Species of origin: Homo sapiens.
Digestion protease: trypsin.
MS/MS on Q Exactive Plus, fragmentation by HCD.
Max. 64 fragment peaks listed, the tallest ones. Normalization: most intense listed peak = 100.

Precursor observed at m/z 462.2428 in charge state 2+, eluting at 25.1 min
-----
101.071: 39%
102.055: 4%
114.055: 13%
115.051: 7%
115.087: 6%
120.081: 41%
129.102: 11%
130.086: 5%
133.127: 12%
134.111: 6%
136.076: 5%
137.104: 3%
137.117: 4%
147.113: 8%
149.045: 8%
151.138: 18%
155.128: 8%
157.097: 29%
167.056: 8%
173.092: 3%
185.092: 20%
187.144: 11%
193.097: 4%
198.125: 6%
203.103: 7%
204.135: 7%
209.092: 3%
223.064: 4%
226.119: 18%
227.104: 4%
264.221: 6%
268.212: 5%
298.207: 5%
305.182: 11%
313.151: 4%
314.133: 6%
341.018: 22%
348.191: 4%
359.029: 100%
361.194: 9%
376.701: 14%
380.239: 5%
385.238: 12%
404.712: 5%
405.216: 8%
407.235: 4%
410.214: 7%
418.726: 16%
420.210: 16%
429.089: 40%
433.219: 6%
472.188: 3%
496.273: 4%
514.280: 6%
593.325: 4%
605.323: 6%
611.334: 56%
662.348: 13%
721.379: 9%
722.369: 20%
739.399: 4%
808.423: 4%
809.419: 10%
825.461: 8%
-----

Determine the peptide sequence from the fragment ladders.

Neutral precursor mass: 922.471 Da, from m/z 462.2428 at charge 2+.

y series (read from the C-terminus; start 19.018, water plus a proton):
y1 151.138: +132.120 = K(+4.03)
y2 298.207: +147.069 = F
y3 385.238: +87.031 = S
y4 514.280: +129.042 = E
y5 611.334: +97.054 = P
y6 739.399: +128.065 = Q
Subtracting the last y ion from MH+: 184.08 = a gap that fits P + S (order open)

Take a proton (1.007) as the start and read the b series from the N-terminus:
b2 185.092: +184.085 = a gap that fits P + S (order open)
b3 313.151: +128.059 = Q

What the steps support is {184.085}QPESFK(+4); they leave the rest open.

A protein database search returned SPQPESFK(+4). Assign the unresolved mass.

- SP: calculated 184.085, observed 184.085
Peptide mass: 922.470 Da (calculated).

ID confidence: firm, 99%
Peak labels: {"101.071": "immonium Q", "102.055": "immonium E", "120.081": "immonium F", "133.127": "y1-18", "134.111": "y1-17", "151.138": "y1", "157.097": "a2", "185.092": "b2", "298.207": "y2", "313.151": "b3", "314.133": "internal PES", "361.194": "y6-18(2+)", "385.238": "y3", "410.214": "y7-17(2+)", "418.726": "y7(2+)", "496.273": "y4-18", "514.280": "y4", "593.325": "y5-18", "611.334": "y5", "721.379": "y6-18", "722.369": "y6-17", "739.399": "y6"}